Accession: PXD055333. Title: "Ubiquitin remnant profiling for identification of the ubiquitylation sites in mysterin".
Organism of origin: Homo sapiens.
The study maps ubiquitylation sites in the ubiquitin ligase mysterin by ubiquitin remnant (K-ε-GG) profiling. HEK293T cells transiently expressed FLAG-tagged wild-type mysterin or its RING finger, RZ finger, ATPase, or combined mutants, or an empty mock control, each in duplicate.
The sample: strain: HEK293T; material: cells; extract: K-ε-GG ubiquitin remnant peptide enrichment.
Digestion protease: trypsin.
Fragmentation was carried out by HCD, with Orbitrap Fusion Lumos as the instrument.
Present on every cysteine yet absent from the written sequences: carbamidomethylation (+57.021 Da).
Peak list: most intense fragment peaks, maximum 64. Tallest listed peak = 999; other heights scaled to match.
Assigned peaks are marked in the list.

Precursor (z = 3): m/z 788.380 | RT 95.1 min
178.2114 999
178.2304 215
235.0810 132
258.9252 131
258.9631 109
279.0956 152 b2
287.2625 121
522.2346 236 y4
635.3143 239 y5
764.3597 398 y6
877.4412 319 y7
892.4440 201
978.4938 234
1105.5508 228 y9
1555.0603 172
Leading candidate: DYFEQYGK(+114.04)IEVIEIMTDR (highly likely)
PTMs: a diglycine remnant of ubiquitin on K8
Chemical formula: C105H159N25O35S
Matched intensity: 40%
Stretches of unproven order: D1-Y2, F3-I9, E10-V11, M15-R18